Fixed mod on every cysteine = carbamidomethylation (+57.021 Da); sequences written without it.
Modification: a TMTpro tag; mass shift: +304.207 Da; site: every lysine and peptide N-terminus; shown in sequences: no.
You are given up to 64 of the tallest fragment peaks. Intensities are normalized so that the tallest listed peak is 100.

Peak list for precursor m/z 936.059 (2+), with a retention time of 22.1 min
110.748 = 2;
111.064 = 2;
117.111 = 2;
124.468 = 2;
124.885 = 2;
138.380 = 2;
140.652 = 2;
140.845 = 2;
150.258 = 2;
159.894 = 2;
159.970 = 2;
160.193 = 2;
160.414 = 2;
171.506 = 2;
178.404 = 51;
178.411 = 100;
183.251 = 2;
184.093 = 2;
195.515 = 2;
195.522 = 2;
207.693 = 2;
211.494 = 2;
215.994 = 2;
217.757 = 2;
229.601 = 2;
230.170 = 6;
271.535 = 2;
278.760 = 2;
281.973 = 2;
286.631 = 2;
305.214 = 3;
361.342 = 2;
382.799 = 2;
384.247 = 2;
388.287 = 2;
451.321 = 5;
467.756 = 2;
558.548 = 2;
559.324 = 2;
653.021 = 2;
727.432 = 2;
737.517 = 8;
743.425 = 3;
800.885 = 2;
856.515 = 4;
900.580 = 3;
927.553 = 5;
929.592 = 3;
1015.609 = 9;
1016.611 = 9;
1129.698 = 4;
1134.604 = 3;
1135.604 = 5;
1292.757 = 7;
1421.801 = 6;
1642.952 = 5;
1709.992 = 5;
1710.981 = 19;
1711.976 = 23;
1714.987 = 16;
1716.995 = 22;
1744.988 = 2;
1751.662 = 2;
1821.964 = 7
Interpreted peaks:
451.321 → y1
743.425 → y3
856.515 → y4
1134.604 → y6
737.517 → b1
900.580 → b2
1015.609 → b3
927.553 → p-NH3²⁺
305.214 → intact tag
1016.611 → b3 isotope
Peptide: KYDIYEK
Match probability: 45%
Also possible: KYDLYEK 45%
These differ only by I and L, which have the same mass.
Neutral mass: 1870.103 Da

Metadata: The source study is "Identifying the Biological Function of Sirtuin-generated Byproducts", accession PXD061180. Sample species: Homo sapiens. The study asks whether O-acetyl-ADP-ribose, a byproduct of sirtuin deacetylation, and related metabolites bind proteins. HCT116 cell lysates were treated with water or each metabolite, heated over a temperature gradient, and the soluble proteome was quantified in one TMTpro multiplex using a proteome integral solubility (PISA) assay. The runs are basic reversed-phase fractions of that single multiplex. Sample details: strain: HCT116; material: cell lysate; extract: soluble fraction after 48-58 °C heat gradient; multiplexed treatments: water control, O-acetyl-ADP-ribose, ADP-ribose, nicotinamide, NAD, AMP (1 mM each). enzyme=trypsin. Data were collected with HCD fragmentation on Orbitrap Fusion Lumos.